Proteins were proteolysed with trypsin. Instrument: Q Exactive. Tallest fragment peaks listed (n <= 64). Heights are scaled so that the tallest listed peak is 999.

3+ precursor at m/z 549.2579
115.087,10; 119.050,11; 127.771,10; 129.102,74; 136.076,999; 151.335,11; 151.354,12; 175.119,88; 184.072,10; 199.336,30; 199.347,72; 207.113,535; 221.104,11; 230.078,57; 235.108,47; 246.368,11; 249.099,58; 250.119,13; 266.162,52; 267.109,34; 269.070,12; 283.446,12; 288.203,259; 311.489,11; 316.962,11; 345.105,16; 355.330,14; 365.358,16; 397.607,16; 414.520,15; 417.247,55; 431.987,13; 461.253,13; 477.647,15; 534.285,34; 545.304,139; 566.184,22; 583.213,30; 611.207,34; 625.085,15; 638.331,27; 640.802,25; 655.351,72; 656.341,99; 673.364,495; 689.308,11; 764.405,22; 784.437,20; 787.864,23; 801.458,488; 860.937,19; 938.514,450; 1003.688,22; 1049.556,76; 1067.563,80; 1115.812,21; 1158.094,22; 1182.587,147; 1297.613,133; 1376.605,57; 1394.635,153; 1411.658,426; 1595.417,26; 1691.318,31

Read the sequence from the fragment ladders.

Precursor neutral mass is 1644.752 Da (m/z 549.2579, charge state 3+).

From a start of water plus a proton (19.018), the y ions read from the C-terminal end:
y1 175.119: +156.101 = R
y2 288.203: +113.084 = L/I
y3 417.247: +129.044 = E
y4 545.304: +128.057 = Q
y5 673.364: +128.060 = Q
y6 801.458: +128.094 = K
y7 938.514: +137.056 = H
y8 1067.563: +129.049 = E
y9 1182.587: +115.024 = D
y10 1297.613: +115.026 = D
y11 1411.658: +114.045 = N
Remainder from the last y ion to MH+: 234.10 = perhaps A + Y, or F + S, or H + P (order unknown)

So far the sequence reads [234.10]NDDEHKQQELR, with masses in place of the unread parts. L is written for L/I.

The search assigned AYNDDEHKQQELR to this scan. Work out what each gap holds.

234.10: AY, 234.100 by calculation
Its calculated mass is 1644.749 Da, and the precursor gives 1644.752.

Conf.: firm
Annotated peaks:
  136.076 imm(Y)
  207.113 a2+
  673.364 y5+
  801.458 y6+
  938.514 y7+
  1411.658 y11+
  288.203 y2+
  1394.635 y11-NH3+
  1182.587 y9+
  545.304 y4+
  1297.613 y10+
  656.341 y5-NH3+
  175.119 y1+
  1067.563 y8+
  1049.556 y8-H2O+
  655.351 y5-H2O+
  249.099 internal EH-H2O
  230.078 internal ND
  417.247 y3+
  266.162 internal HK
  235.108 b2+
  534.285 y8++
  267.109 internal EH
  640.802 y10-NH3++
  787.864 y12++
  784.437 y6-NH3+
  345.105 internal NDD
  461.253 y7-NH3++